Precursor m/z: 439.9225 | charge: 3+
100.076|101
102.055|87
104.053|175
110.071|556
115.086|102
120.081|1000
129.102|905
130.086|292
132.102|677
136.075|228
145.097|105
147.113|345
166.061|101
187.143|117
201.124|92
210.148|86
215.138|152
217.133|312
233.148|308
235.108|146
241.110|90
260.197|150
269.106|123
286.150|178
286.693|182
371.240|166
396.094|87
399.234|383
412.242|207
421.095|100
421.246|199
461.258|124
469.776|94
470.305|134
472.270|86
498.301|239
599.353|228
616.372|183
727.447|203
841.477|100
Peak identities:
mz,ion
132.10,y_1
233.15,y_2
286.15,b_2
399.23,b_3
498.30,b_4
599.35,b_5
727.45,b_6
841.48,b_7
421.25,b_7^2+
469.78,b_8^2+
215.14,y_2-H2O
412.24,b_7-H2O^2+
461.26,b_8-NH3^2+
371.24,a_3
470.31,a_4
201.12,internal-VT
102.06,imm(E)
120.08,imm(F)
Best hit: RELVTKNPFTL
How sure: near certain, 99%
Molecular formula: C60H100N16O17
Explained intensity: 50%
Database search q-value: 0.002
Source protein: Zinc finger protein ZPR1 (ZPR1, O75312)
Species: Homo sapiens
Precursor neutral mass: 1316.746 Da

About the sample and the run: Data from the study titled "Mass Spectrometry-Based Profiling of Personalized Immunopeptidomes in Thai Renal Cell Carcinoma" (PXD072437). Origin (species): Homo sapiens. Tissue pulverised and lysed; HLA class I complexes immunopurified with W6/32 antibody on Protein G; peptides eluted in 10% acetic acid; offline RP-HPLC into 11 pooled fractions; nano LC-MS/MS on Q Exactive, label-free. Conditions of this sample: material: kidney tumour tissue; clinical group: renal cell carcinoma; extract: HLA class I immunopeptides (W6/32 immunoprecipitation); fraction: 5. Undigested sample; no protease applied. The experiment used Q Exactive HF as its mass spectrometer.